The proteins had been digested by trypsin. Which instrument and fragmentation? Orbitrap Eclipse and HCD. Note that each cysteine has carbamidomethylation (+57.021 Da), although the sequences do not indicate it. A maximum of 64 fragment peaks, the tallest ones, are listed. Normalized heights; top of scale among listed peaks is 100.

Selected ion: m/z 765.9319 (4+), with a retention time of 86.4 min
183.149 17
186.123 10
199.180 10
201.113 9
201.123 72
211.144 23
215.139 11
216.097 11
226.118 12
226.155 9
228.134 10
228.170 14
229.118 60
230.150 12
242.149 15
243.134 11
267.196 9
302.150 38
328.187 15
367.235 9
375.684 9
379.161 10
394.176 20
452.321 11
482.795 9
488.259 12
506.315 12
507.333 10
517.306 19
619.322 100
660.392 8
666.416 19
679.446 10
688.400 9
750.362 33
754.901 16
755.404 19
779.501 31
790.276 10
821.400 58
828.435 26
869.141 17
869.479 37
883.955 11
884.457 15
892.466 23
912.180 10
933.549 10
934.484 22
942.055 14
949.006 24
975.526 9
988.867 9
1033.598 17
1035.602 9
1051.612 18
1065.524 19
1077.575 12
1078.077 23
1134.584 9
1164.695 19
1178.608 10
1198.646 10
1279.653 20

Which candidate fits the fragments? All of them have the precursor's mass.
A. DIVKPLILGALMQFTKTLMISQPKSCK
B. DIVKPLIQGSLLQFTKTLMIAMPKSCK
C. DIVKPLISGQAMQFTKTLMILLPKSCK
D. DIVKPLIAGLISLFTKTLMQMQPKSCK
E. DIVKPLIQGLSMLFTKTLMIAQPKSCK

B fits best. How many b and y ions does each candidate match? 7 for A, 23 for B, 8 for C, 8 for D and 11 for E.

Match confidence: firm, 99%
Ion assignments:
  183.149 int(PL-CO)
  201.123 a2
  211.144 int(PL)
  215.139 int(TL)
  226.155 int(KP)
  228.170 int(VK)
  229.118 b2
  230.150 int(TK)
  242.149 int(IQ)
  328.187 b3
  375.684 y6++
  394.176 y3
  452.321 int(KPLI)
  482.795 b9++
  517.306 b10-H2O++
  619.322 y5
  666.416 b6
  750.362 y6
  754.901 y13++
  755.404 y13++ isotope
  779.501 b7
  821.400 y7
  828.435 y14++
  869.141 y23+++
  869.479 y23+++ isotope
  883.955 y15-NH3++
  884.457 y15-NH3++ isotope
  892.466 y15++
  934.484 y8
  942.055 b17++
  949.006 y16++
  1033.598 b10-H2O
  1051.612 b10
  1065.524 y9
  1077.575 y19++
  1078.077 y19++ isotope
  1164.695 b11
  1178.608 y10
  1279.653 y11